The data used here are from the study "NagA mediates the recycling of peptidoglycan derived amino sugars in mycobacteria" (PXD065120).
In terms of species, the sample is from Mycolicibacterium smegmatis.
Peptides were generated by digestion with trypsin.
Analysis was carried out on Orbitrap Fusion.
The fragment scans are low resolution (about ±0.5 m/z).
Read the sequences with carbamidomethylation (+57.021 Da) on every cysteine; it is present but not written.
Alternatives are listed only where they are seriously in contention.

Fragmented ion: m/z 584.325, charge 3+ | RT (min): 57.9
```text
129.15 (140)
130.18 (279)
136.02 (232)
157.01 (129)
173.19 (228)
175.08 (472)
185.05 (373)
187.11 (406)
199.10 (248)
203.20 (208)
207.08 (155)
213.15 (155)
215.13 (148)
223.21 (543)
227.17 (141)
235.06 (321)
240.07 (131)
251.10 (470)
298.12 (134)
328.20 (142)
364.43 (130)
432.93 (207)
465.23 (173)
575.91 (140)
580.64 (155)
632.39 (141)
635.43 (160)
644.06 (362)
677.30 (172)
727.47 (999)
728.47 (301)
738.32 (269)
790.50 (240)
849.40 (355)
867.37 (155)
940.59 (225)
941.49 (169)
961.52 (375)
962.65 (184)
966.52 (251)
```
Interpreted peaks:
m/z 727.47: y7
m/z 223.21: a2
m/z 175.08: y1
m/z 251.10: b2
m/z 961.52: y9
m/z 644.06: y12++
m/z 728.47: y7 isotope
m/z 790.50: b7
m/z 432.93: y8++
m/z 962.65: y9 isotope
m/z 465.23: b4
m/z 677.30: b6
m/z 632.39: b12++
m/z 364.43: y7++
m/z 157.01: y1-H2O
Hits:
1. HLVDPDLPHPAALLSR 0.99
Modifications: none
Formula: C79H127N23O22
Monoisotopic mass: 1749.9526 Da
Share of listed intensity explained: 48%
Species: Mycolicibacterium smegmatis
Observed mass: 1749.953 Da
Residues whose order the peaks leave open: H1-L2, V3-D4, P5-D6, P10-A12, L13-S15